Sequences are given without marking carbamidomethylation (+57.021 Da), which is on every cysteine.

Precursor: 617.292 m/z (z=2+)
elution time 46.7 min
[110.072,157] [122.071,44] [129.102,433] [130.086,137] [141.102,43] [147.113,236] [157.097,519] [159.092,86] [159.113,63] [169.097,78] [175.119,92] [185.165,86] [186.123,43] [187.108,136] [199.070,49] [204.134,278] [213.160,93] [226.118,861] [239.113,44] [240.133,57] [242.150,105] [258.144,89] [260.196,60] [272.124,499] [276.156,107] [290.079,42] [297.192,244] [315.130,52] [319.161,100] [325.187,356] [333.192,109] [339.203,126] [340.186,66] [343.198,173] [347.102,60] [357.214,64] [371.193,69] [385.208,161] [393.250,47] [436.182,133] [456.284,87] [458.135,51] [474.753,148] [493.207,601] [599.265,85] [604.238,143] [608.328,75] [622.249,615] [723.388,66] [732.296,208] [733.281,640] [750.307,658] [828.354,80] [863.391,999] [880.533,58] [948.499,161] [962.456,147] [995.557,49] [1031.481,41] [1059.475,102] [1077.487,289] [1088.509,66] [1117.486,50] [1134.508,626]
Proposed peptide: VGS(fo)VLQEGCEK
Estimated probability: 90%
Runners-up: none in contention
Share of listed intensity explained: 66%
Bond coverage: 10 of 10
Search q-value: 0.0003
Protein: Succinate dehydrogenase [ubiquinone] flavoprotein subunit, mitochondrial (Sdha, Q8K2B3)
Location: 528-538
Taxon: Mus musculus
Order not shown by the fragments: none
Peak identities: {"y7": 863.39, "y6": 750.31, "y6-NH3": 733.28, "y10": 1134.51, "y5": 622.25, "y4": 493.21, "b2": 157.10, "b3": 272.12, "a2": 129.10, "y9": 1077.49, "y1": 147.11, "y6-H2O": 732.30, "a4": 343.20, "internal GS(fo)VL": 385.21, "y8": 962.46, "y5-H2O": 604.24, "y1-NH3": 130.09, "y3": 436.18, "y2": 276.16, "internal LQ": 242.15, "y9-H2O": 1059.48, "internal VL": 213.16, "y2-H2O": 258.14, "internal VL-CO": 185.17, "b4": 371.19, "internal EGC": 347.10, "internal QEG": 315.13, "y10-NH3": 1117.49, "internal CE": 290.08}

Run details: The sample analysed here came from Mus musculus. The sample: genotype: wild type; material: heart; extract: integral membrane fraction (carbonate-extracted); time: adult. The digesting enzyme was trypsin.